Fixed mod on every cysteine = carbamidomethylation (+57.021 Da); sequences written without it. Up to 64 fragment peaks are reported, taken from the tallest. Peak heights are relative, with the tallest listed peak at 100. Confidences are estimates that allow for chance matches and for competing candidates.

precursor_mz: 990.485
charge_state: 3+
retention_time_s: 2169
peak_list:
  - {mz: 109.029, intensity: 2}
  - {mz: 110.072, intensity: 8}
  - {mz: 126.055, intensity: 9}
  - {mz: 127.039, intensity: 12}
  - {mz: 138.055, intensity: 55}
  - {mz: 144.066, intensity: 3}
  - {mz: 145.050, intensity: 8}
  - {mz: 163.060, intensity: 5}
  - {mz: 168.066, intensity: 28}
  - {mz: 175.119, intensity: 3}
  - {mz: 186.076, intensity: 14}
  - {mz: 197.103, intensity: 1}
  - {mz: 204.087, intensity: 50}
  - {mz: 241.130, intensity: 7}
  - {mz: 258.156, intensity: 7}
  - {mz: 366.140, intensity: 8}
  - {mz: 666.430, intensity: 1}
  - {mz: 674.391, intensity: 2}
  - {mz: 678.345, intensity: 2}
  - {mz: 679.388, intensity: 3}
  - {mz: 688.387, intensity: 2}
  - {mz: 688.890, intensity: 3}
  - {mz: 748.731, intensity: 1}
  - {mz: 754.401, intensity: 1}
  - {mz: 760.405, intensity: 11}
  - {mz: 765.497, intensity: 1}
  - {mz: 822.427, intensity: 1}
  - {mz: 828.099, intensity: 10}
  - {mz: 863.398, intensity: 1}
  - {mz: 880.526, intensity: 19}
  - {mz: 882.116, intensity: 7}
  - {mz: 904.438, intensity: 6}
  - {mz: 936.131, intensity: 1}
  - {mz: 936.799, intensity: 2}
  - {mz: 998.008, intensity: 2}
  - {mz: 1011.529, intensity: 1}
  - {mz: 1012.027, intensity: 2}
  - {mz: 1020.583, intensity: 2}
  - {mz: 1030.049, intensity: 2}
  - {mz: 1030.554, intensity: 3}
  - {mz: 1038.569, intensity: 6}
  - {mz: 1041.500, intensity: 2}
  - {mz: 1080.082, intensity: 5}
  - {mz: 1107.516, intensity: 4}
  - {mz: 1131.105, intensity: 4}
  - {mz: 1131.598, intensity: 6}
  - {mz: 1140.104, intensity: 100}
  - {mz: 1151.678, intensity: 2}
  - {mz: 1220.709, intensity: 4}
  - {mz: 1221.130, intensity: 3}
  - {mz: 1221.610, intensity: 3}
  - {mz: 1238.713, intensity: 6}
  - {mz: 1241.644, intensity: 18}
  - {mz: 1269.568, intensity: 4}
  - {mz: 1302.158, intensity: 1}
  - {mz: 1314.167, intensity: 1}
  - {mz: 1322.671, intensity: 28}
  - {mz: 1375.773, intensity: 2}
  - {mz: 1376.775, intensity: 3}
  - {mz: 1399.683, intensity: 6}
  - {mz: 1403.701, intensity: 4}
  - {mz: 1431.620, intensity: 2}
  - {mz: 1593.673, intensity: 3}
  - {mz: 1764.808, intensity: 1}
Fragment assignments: 110.072 = immonium H; 138.055 = HexNAc fragment; 144.066 = HexNAc fragment; 168.066 = HexNAc-2H2O; 175.119 = y1; 186.076 = HexNAc-H2O; 204.087 = HexNAc; 241.130 = b2-NH3; 258.156 = b2; 366.140 = HexHexNAc; 666.430 = b6; 679.388 = b13-H2O++; 688.387 = b13++; 688.890 = b13++ M+1; 760.405 = Y1+++; 765.497 = b7; 828.099 = Y2+++; 880.526 = b8; 882.116 = Y3+++; 936.131 = Y4+++; 1020.583 = b10-H2O; 1038.569 = Y0++; 1140.104 = Y1++; 1151.678 = b11; 1220.709 = b12-H2O; 1238.713 = b12; 1241.644 = Y2++; 1322.671 = Y3++; 1375.773 = b13; 1376.775 = b13 M+1; 1403.701 = Y4++
Candidates, best first: {"TRPVVIVDASLSHPESVN(HexNAc2Hex3)R as its M+1 isotope": "90%"}
Modifications: an N-glycan of composition HexNAc2Hex3 on N18; Elemental formula: C123H206N30O54; Share of listed intensity explained: 79%; Bond coverage: 8 of 18; Neutral mass: 2968.433 Da (M+1 peak)

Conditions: Proteolysis was carried out with trypsin. Fragmentation: HCD.